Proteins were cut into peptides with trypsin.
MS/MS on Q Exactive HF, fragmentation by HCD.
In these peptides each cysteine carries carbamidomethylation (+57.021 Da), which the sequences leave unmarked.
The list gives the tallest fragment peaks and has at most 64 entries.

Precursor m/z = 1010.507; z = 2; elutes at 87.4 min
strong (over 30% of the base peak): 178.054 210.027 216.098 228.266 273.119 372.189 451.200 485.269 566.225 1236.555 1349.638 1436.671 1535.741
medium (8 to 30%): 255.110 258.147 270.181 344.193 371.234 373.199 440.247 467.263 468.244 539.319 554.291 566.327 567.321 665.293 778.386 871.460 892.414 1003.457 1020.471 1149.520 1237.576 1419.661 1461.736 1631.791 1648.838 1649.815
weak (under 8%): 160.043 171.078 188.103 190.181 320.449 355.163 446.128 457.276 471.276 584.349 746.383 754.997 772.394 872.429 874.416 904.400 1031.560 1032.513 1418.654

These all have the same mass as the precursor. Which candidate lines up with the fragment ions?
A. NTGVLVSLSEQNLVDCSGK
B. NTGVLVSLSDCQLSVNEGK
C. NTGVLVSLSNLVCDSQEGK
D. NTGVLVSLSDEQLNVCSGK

A - NTGVLVSLSEQNLVDCSGK. Ion types: b and y; matched: 17 for A, 11 for B, 11 for C and 12 for D.

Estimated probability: 0.99
Peak labels: 188.103 -> a2; 216.098 -> b2; 255.110 -> b3-H2O; 258.147 -> TGV internal; 270.181 -> GVL internal; 273.119 -> b3; 344.193 -> a4; 355.163 -> b4-NH3; 372.189 -> b4; 451.200 -> y4; 457.276 -> a5; 467.263 -> b5-H2O; 468.244 -> b5-NH3; 485.269 -> b5; 566.225 -> y5; 566.327 -> b6-H2O; 567.321 -> b6-NH3; 584.349 -> b6; 665.293 -> y6; 778.386 -> y7; 874.416 -> y8-H2O; 892.414 -> y8; 1003.457 -> y9-NH3; 1020.471 -> y9; 1149.520 -> y10; 1236.555 -> y11; 1349.638 -> y12; 1418.654 -> y13-H2O; 1419.661 -> y13-NH3; 1436.671 -> y13; 1535.741 -> y14; 1631.791 -> y15-NH3; 1648.838 -> y15